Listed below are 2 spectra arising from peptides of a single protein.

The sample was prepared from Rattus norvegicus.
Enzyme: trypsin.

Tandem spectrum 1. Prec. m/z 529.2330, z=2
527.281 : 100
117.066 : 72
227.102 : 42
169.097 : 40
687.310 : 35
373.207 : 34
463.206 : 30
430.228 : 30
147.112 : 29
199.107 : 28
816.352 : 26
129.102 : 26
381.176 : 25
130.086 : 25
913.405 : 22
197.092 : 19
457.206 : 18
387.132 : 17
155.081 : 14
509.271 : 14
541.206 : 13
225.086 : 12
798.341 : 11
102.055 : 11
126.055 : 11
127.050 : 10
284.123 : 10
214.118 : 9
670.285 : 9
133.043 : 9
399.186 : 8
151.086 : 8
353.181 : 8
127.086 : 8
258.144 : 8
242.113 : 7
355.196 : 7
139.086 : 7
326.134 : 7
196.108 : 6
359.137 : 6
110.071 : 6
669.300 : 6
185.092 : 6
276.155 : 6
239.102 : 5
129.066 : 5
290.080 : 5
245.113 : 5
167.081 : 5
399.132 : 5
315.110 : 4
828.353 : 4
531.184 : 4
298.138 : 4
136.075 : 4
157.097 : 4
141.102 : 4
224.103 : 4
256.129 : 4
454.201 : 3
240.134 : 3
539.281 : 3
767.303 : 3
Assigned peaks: 147.112 y1 +K; 276.155 y2 +E; 373.207 y3 +P; 430.228 y4 +G; 527.281 y5 +P; 687.310 y6 +C[Carbamidomethyl]; 816.352 y7 +E; 913.405 y8 +P; 457.206 y8 2+; 242.113 b2 +[Carbamidomethyl]-SP; 531.184 b4 +EC[Carbamidomethyl]; 129.102 y1-H2O; 130.086 y1-NH3; 258.144 y2-H2O; 355.196 y3-H2O; 509.271 y5-H2O; 669.300 y6-H2O; 670.285 y6-NH3; 798.341 y7-H2O; 224.103 b2-H2O; 117.066 a1; 214.118 a2; 127.086 int(PG-CO); 155.081 int(PG); 199.107 int(PE-CO); 227.102 int(PE); 284.123 int(GPE); 290.080 int(EC[Carbamidomethyl]); 315.110 int(C[Carbamidomethyl]PG); 381.176 int(PGPE); 387.132 int(PEC[Carbamidomethyl]); 541.206 int(PEC[Carbamidomethyl]PG); 102.055 immonium E; 133.043 immonium C(cam)
Peptide: [Carbamidomethyl]-SPEC[Carbamidomethyl]PGPEK
Certainty: 0.90
Next best: n/a

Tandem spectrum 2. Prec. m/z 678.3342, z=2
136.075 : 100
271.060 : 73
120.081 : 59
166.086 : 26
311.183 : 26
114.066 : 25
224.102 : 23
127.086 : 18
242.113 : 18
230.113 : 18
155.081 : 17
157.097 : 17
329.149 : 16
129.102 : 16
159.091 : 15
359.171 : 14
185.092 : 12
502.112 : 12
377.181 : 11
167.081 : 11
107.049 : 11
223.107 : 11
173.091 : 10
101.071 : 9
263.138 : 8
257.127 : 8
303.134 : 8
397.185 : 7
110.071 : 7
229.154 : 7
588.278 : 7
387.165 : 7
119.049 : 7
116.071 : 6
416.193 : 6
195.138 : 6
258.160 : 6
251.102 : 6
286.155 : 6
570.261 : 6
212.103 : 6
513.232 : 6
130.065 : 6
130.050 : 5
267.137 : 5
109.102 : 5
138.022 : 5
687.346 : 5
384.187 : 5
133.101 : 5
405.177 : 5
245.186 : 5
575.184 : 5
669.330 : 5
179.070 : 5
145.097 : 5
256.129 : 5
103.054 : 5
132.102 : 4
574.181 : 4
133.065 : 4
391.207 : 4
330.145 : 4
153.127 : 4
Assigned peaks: 166.086 y1 +F; 329.149 y2 +Y; 513.232 y4 +PS; 570.261 y5 +G; 669.330 y6 +V; 173.091 b2 +AT; 588.278 b5 +TQW; 687.346 b6 +V; 155.081 b2-H2O; 256.129 b3-H2O; 384.187 b4-H2O; 145.097 a2; 224.102 int(GPS-H2O); 242.113 int(GPS); 405.177 int(GPSY); 416.193 int(TQW); 101.071 immonium Q; 120.081 immonium F; 136.075 immonium Y; 159.091 immonium W
Peptide: ATTQWVVGPSYF
Certainty: 0.99
Next best: n/a

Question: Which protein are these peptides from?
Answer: Fetuin-B (Fetub, Q9QX79).

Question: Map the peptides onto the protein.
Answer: ATTQWVVGPSYF (196-207), SPECPGPEK (366-374).

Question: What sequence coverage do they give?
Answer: In residues: 21 of 378, or 6%.